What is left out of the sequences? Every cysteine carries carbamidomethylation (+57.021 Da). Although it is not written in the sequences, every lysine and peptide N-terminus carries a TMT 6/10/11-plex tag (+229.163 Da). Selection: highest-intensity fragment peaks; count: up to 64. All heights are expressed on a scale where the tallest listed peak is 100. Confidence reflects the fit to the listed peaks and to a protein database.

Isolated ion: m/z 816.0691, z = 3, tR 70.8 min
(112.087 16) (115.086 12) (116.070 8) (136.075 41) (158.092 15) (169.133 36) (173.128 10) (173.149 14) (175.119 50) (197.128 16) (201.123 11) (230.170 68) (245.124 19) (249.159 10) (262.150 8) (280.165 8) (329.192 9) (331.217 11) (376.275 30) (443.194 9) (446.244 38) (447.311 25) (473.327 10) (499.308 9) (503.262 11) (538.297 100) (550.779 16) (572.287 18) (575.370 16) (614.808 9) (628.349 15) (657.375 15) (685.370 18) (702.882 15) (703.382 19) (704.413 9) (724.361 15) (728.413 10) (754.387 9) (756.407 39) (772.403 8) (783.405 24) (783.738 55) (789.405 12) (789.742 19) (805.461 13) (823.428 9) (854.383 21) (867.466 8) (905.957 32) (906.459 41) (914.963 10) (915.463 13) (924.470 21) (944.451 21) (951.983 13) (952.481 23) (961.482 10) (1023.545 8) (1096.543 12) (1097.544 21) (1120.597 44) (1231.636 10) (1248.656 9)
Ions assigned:
- 175.12: y1 +R
- 262.15: y2 +S
- 538.30: y4 +YI
- 724.36: y6 +AD
- 823.43: y7 +V
- 924.47: y8 +T
- 1023.55: y9 +V
- 1120.60: y10 +P
- 1248.66: y11 +Q
- 702.88: y12++ +R
- 331.22: b1 +T
- 446.24: b2 +D
- 503.26: b3 +G
- 703.38: b5 +SI
- 158.09: y1-NH3
- 245.12: y2-NH3
- 906.46: y8-H2O
- 1231.64: y11-NH3
- 951.98: y18-H3PO4++
- 572.29: b4-H2O
- 685.37: b5-H2O
- 772.40: b6-H3PO4
- 944.45: b8-H3PO4
- 550.78: b9-H3PO4++
- 614.81: b10-H3PO4++
- 905.96: b16-H3PO4++
- 783.41: p-H3PO4+++
- 169.13: PV-CO internal
- 173.13: SI-CO internal
- 197.13: PV internal
- 201.12: SI internal
- 112.09: imm R-NH3
- 136.08: imm Y
- 230.17: intact tag
- 783.74: p-H3PO4+++ isotope
- 952.48: y18-H3PO4++ isotope
What it could be:
1) TDGSIS[+79.9663]GDRQPVTVADYISR | moderate
2) TDGS[+79.9663]ISGDRQPVTVADYISR | very low
The peaks do not settle the modification site.
Source protein: RNA-binding protein FXR2 (FXR2, P51116) | Location: 598-617

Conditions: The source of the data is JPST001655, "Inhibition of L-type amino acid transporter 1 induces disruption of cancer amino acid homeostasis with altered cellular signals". The biological source of the sample is Homo sapiens. Recorded for this sample: material: biliary tract cancer cells; strain: KKU-100; time: 15 min; extract: Fe(III)-IMAC phosphopeptide enrichment. Protease: trypsin. Spectra were acquired on Q Exactive.